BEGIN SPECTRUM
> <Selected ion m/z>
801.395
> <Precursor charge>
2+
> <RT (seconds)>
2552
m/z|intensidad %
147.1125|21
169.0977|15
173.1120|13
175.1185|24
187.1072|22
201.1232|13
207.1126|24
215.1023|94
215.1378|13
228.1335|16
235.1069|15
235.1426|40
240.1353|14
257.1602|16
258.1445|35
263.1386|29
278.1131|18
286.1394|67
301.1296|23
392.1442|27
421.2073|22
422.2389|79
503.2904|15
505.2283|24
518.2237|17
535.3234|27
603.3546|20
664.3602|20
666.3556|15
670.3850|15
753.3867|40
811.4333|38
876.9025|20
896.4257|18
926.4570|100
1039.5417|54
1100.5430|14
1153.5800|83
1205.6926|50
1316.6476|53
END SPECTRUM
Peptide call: VDAYNLDFEIFQK
Estimated probability: 99%
Competing matches: none
Modifications: none | Theoretical neutral mass: 1600.7773 Da | Share of listed intensity explained: 66% | Cleavages seen: 10 of 12 | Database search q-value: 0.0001 | Neutral mass: 1600.775 Da
Marked peaks:
m/z 147.11: y1
m/z 187.11: a2
m/z 207.11: AY-CO internal
m/z 215.10: b2
m/z 228.13: NL internal
m/z 235.11: AY internal
m/z 257.16: y2-H2O
m/z 258.14: a3
m/z 278.11: YN internal
m/z 286.14: b3
m/z 392.14: DFE internal
m/z 422.24: y3
m/z 505.23: LDFE internal
m/z 535.32: y4
m/z 664.36: y5
m/z 811.43: y6
m/z 926.46: y7
m/z 1039.54: y8
m/z 1153.58: y9
m/z 1316.65: y10

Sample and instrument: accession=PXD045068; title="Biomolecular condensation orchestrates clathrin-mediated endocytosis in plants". organism=Arabidopsis thaliana. The study asks how the disordered TPLATE complex subunits AtEH1 and AtEH2 drive biomolecular condensation during clathrin-mediated endocytosis in plants. Proximity labelling with AtEH1 fused to TurboID in Arabidopsis cell suspension cultures identified proximal proteins, compared against a large set of TurboID experiments with unrelated baits. Experimental condition: strain: PSB-D; material: cell suspension culture. Protease for the digest: trypsin. Spectrometer: Q Exactive.